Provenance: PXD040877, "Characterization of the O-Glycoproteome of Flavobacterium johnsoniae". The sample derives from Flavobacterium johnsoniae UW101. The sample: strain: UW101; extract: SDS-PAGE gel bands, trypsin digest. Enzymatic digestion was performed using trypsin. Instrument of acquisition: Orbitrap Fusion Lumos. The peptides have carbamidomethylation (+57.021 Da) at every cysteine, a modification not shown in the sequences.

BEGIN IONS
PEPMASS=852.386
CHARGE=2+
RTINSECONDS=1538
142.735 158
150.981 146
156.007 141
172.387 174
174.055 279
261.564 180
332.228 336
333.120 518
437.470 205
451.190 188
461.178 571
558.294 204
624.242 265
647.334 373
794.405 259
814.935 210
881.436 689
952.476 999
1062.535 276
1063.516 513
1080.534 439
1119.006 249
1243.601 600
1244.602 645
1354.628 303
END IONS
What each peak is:
332.228: y3 +GKK
647.334: y6 +AED
794.405: y7 +F
881.436: y8 +S
952.476: y9 +A
1080.534: y10 +Q
1243.601: y11 +Y
333.120: b2 +NW[+31.9898]
461.178: b3 +Q
624.242: b4 +Y
558.294: y5-H2O
1063.516: y10-NH3
1354.628: y12-NH3
1244.602: y11 iso1
Call: NW[+31.9898]QYQASFAEDGKK
Match confidence: 0.90
Alternative assignments: none in contention
Explained intensity: 75%; Bonds covered: 8 of 13; Neutral mass: 1702.757 Da; Order taken from the database: N1-W2, A9-D11, G12-K14